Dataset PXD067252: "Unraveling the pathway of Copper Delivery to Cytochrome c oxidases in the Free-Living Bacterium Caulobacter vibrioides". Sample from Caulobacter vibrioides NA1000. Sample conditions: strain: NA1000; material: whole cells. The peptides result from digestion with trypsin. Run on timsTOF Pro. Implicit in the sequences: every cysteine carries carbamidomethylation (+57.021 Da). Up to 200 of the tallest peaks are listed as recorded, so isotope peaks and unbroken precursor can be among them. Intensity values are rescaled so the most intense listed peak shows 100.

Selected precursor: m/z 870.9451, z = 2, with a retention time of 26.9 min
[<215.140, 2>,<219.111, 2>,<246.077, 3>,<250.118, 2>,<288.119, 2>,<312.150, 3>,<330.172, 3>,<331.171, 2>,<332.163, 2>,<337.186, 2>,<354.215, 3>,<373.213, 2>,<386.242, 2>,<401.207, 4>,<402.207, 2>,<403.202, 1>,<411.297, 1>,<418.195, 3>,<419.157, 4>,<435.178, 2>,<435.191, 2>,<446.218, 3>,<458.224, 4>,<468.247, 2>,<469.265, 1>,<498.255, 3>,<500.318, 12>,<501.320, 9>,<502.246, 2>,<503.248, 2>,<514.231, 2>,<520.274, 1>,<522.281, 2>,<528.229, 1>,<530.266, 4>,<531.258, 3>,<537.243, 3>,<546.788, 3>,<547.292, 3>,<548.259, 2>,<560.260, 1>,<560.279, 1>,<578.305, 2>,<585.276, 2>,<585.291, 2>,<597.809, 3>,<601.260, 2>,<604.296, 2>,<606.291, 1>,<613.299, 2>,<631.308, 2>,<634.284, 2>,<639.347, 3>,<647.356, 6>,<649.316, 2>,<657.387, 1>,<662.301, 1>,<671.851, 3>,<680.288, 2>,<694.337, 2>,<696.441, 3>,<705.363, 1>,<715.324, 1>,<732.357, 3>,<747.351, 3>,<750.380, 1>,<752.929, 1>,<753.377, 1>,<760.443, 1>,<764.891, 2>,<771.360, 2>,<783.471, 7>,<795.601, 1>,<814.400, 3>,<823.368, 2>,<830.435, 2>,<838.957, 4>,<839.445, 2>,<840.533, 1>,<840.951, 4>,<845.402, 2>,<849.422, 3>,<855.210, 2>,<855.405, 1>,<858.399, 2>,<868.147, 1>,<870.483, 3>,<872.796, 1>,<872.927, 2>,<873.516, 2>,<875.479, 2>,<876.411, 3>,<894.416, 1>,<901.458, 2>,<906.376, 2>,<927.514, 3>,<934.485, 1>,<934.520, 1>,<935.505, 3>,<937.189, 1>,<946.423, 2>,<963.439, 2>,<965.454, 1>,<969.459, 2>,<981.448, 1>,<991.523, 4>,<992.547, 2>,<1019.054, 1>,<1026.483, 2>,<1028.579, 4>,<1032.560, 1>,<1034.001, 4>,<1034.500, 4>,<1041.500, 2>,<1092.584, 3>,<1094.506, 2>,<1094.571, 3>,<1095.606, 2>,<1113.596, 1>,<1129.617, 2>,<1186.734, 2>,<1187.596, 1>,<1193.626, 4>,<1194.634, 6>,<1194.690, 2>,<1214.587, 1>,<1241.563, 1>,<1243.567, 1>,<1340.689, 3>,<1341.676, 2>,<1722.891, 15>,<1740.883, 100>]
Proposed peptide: LTDAFTTGSSIM[+15.9949]PQKK
Reliability: almost certain, 99%
PTMs: oxidation on M12 | Chemical formula: C75H125N19O26S | Calculated monoisotopic mass: 1739.8764 Da | Precursor mass error: -0.4 ppm | Matched intensity: 48% | Cleavages seen: 12 of 15 | From protein: Argininosuccinate lyase (argH, Q9A683) | Species: Caulobacter vibrioides | Residues the ladder does not order: P13-K16
Ions assigned: 215.14 b2, 312.15 b3-18, 330.17 b3, 386.24 y3-17, 401.21 b4, 402.21 b4 13C, 500.32 y4, 530.27 b5-18, 546.79 y10^2, 547.29 y10^2 13C, 631.31 b6-18, 647.36 y5, 649.32 b6, 696.44 y6-64, 732.36 b7-18, 750.38 b7, 760.44 y6, 783.47 y7-64, 814.40 y15^2, 830.44 y7-17, 876.41 b9-18, 894.42 b9, 934.52 y8, 963.44 b10-18, 981.45 b10, 991.52 y9, 1028.58 y10-64, 1092.58 y10, 1129.62 y11-64, 1193.63 y11, 1194.63 y11 13C, 1241.56 b12, 1340.69 y12, 1740.88 parent